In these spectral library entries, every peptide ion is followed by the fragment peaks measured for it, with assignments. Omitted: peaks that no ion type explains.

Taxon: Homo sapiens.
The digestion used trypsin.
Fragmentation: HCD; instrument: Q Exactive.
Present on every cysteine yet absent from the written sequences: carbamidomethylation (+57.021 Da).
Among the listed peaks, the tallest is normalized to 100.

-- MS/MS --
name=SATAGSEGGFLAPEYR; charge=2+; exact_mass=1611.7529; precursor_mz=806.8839
m/z & I(rel) [%] & Annotation \\
131.081 & 11 & a2 \\
136.075 & 2 & Y immonium \\
145.097 & 3 & AT-CO internal \\
155.081 & 3 & AT-H2O internal \\
159.076 & 16 & b2 \\
173.092 & 9 & AT internal \\
175.119 & 10 & y1 \\
212.103 & 2 & TAG-H2O internal \\
230.114 & 2 & TAG internal \\
232.129 & 2 & a3 \\
242.113 & 31 & b3-H2O \\
260.123 & 20 & b3 \\
274.102 & 2 & GSE internal \\
313.150 & 20 & b4-H2O \\
338.181 & 34 & y2 \\
370.171 & 7 & b5-H2O \\
457.205 & 8 & b6-H2O \\
467.226 & 2 & y3 \\
547.252 & 10 & y4-NH3 \\
564.277 & 100 & y4 \\
586.250 & 3 & b7-H2O \\
635.315 & 43 & y5 \\
700.297 & 2 & b9-H2O \\
748.400 & 26 & y6 \\
895.466 & 14 & y7 \\
952.496 & 24 & y8 \\
1009.510 & 70 & y9 \\
1138.554 & 31 & y10 \\
1225.583 & 27 & y11 \\
1264.596 & 7 & y12-H2O \\
1282.603 & 46 & y12 \\
1353.632 & 16 & y13 \\
1454.693 & 3 & y14 \\
Estimated probability: 99%

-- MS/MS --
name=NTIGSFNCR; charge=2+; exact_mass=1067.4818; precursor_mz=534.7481
m/z & I(rel) [%] & Annotation \\
158.091 & 2 & y1-NH3 \\
171.112 & 1 & IG internal \\
175.119 & 6 & y1 \\
188.103 & 22 & a2 \\
198.088 & 17 & b2-H2O \\
199.071 & 1 & b2-NH3 \\
216.098 & 25 & b2 \\
311.171 & 9 & b3-H2O \\
318.122 & 1 & y2-NH3 \\
329.182 & 2 & b3 \\
335.150 & 1 & y2 \\
432.165 & 4 & y3-NH3 \\
449.191 & 4 & y3 \\
596.261 & 8 & y4 \\
683.293 & 13 & y5 \\
722.302 & 5 & y6-H2O \\
723.290 & 5 & y6-NH3 \\
740.315 & 100 & y6 \\
835.391 & 2 & y7-H2O \\
836.377 & 2 & y7-NH3 \\
853.399 & 42 & y7 \\
Estimated probability: 99%

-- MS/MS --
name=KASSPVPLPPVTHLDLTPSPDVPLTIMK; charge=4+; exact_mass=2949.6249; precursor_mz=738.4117
m/z & I(rel) [%] & Annotation \\
147.112 & 9 & y1 \\
157.096 & 14 & SP-CO internal \\
183.148 & 13 & PL-CO internal \\
185.091 & 21 & SP internal \\
211.143 & 11 & PL internal \\
213.086 & 41 & PD internal \\
278.152 & 10 & y2 \\
284.159 & 8 & SPV internal \\
294.180 & 14 & y5-H2O++ \\
312.154 & 17 & PDV internal \\
312.190 & 8 & LTP internal \\
334.191 & 14 & b7++ \\
351.713 & 16 & y6++ \\
374.202 & 6 & b4 \\
397.170 & 9 & PSPD internal \\
407.264 & 10 & PVPL internal \\
425.275 & 8 & PLTI internal \\
492.283 & 12 & y4 \\
507.287 & 44 & y9++ \\
570.322 & 61 & b6 \\
599.329 & 7 & y11++ \\
702.418 & 100 & y6 \\
712.914 & 6 & b14++ \\
770.427 & 20 & b15++ \\
780.458 & 44 & b8 \\
801.486 & 21 & y7 \\
826.968 & 13 & b16++ \\
868.487 & 27 & b17-H2O++ \\
877.492 & 33 & b17++ \\
916.515 & 15 & y8 \\
960.529 & 9 & b19-H2O++ \\
969.537 & 10 & b19++ \\
1013.565 & 47 & y9 \\
1075.576 & 11 & b21++ \\
1086.088 & 10 & y20++ \\
1100.601 & 8 & y10 \\
1197.649 & 13 & y11 \\
Estimated probability: 99%

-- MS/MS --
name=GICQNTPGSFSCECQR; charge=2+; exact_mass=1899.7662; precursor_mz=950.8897
m/z & I(rel) [%] & Annotation \\
133.043 & 12 & C(cam) immonium \\
143.117 & 3 & a2 \\
171.112 & 2 & b2 \\
175.119 & 1 & y1 \\
216.097 & 1 & NT internal \\
289.096 & 18 & CQ internal \\
331.144 & 10 & b3 \\
403.136 & 4 & CQN internal \\
463.208 & 6 & y3 \\
504.190 & 2 & CQNT internal \\
592.246 & 1 & y4 \\
614.250 & 6 & y10++ \\
656.274 & 2 & b6-H2O \\
657.268 & 6 & b6-NH3 \\
674.294 & 3 & b6 \\
752.284 & 5 & y5 \\
839.312 & 15 & y6 \\
986.386 & 7 & y7 \\
1073.411 & 5 & y8 \\
1130.448 & 8 & y9 \\
1209.483 & 2 & y10-H2O \\
1210.463 & 4 & y10-NH3 \\
1227.488 & 100 & y10 \\
1328.547 & 14 & y11 \\
1425.551 & 5 & y12-NH3 \\
1442.580 & 8 & y12 \\
1570.628 & 1 & y13 \\
1571.626 & 2 & y13 13C \\
Estimated probability: 99%

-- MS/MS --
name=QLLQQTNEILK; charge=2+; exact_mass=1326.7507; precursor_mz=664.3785
m/z & I(rel) [%] & Annotation \\
130.086 & 25 & y1-NH3 \\
147.112 & 51 & y1 \\
214.154 & 88 & a2 \\
224.138 & 28 & b2-H2O \\
225.122 & 18 & b2-NH3 \\
242.149 & 79 & b2 \\
260.195 & 45 & y2 \\
337.222 & 13 & b3-H2O \\
338.205 & 27 & b3-NH3 \\
345.138 & 9 & TNE internal \\
355.232 & 41 & b3 \\
373.279 & 16 & y3 \\
458.223 & 9 & TNEI internal \\
465.281 & 11 & b4-H2O \\
466.268 & 11 & b4-NH3 \\
473.195 & 7 & QTNE internal \\
478.262 & 21 & y8-H2O++ \\
502.322 & 12 & y4 \\
594.326 & 9 & b5-NH3 \\
616.366 & 22 & y5 \\
655.375 & 100 & parent-H2O++ \\
717.410 & 63 & y6 \\
808.427 & 7 & b7-H2O \\
809.417 & 9 & b7-NH3 \\
828.444 & 42 & y7-NH3 \\
845.469 & 71 & y7 \\
937.471 & 34 & b8-H2O \\
955.517 & 14 & y8-H2O \\
956.501 & 58 & y8-NH3 \\
973.527 & 61 & y8 \\
1050.555 & 24 & b9-H2O \\
1086.610 & 89 & y9 \\
1163.637 & 13 & b10-H2O \\
Estimated probability: 99%

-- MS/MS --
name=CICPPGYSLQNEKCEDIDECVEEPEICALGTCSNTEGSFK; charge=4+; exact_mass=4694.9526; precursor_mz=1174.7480
m/z & I(rel) [%] & Annotation \\
133.043 & 19 & a1 \\
147.113 & 7 & y1 \\
199.108 & 7 & EP-CO internal \\
227.103 & 32 & EP internal \\
232.075 & 6 & CA internal \\
246.127 & 29 & a2 \\
259.092 & 6 & EE internal \\
274.122 & 29 & b2 \\
294.181 & 11 & y2 \\
340.187 & 19 & PEI internal \\
345.159 & 11 & ICA internal \\
381.213 & 7 & y3 \\
389.149 & 6 & ECV internal \\
405.108 & 6 & CED internal \\
406.157 & 5 & a3 \\
415.197 & 5 & PPGY internal \\
434.153 & 46 & b3 \\
438.235 & 23 & y4 \\
500.221 & 10 & PEIC internal \\
518.190 & 7 & CEDI internal \\
567.278 & 9 & y5 \\
571.255 & 10 & PEICA internal \\
668.326 & 10 & y6 \\
684.340 & 7 & PEICAL internal \\
782.366 & 11 & y7 \\
848.344 & 12 & b7 \\
869.400 & 26 & y8 \\
926.915 & 7 & y17-H2O++ \\
935.919 & 16 & y17++ \\
976.405 & 6 & b16++ \\
1029.431 & 29 & y9 \\
1032.947 & 6 & b17++ \\
1090.459 & 5 & b18++ \\
1130.478 & 26 & y10 \\
1154.983 & 6 & b19++ \\
1169.490 & 19 & y11-H2O \\
1176.519 & 6 & b10 \\
1187.500 & 100 & y11 \\
1282.568 & 6 & y12-H2O \\
1300.583 & 22 & y12 \\
1349.054 & 6 & b22++ \\
1371.620 & 18 & y13 \\
1405.050 & 5 & b23-NH3++ \\
1413.573 & 13 & b23++ \\
1513.638 & 7 & y14-H2O \\
1531.652 & 23 & y14 \\
1852.816 & 5 & y17-H2O \\
1870.831 & 16 & y17 \\
Estimated probability: 99%